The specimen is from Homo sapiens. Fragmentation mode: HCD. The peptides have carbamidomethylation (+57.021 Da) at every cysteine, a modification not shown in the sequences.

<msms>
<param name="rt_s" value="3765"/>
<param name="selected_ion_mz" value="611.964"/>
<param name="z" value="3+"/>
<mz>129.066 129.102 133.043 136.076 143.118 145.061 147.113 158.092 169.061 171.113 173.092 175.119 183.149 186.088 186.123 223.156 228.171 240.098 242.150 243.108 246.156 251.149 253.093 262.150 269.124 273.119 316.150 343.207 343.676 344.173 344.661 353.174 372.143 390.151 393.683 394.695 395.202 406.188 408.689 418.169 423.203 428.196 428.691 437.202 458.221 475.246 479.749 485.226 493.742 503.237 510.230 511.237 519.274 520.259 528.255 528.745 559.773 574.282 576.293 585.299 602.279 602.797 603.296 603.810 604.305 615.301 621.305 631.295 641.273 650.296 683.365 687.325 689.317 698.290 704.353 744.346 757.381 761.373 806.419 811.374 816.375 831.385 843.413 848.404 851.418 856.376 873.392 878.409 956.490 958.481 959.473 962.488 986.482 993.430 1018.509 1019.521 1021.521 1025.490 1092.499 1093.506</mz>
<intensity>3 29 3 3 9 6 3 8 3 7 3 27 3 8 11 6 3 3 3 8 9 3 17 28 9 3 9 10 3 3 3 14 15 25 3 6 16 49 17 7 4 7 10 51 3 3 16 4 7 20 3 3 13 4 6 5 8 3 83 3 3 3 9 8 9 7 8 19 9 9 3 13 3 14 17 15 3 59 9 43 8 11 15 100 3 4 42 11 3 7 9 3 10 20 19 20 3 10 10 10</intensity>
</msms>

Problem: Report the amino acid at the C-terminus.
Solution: R, that is, arginine.

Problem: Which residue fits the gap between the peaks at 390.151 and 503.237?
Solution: The spacing comes out at 113.086. That corresponds to leucine or isoleucine (L/I), residue mass 113.084.

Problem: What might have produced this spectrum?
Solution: DHHIQGQGLSGQGLCAR, probability 99%

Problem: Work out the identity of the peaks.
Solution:
y1	175.119
y2	246.156
y3	406.188
y4	519.274
y5	576.293
y6	704.353
y7	761.373
y8	848.404
y10	1018.509
b2	253.093
b3	390.151
b4	503.237
b5	631.295
b5++	316.150
b6++	344.661
b7	816.375
b7++	408.689
b8	873.392
b8++	437.202
b9	986.482
b9++	493.742
y1-NH3	158.092
y6-NH3	687.325
y7-NH3	744.346
y8-NH3	831.385
y16-NH3++	851.418
b3-H2O	372.143
b4-H2O	485.226
b8-NH3	856.376
b8-H2O++	428.196
b8-NH3++	428.691
b10-H2O++	528.255
b10-NH3++	528.745
a5	603.296
a9	958.481
internal GL-CO	143.118
internal SG	145.061
internal GL	171.113
internal QG	186.088
internal HI-CO	223.156
internal IQ	242.150
internal GQG	243.108
internal HI	251.149
internal SGQ	273.119
Imm-C(cam)	133.043
y10 isotope	1019.521

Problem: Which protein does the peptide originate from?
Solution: Drebrin-like protein (DBNL, Q9UJU6), residues 361 to 377.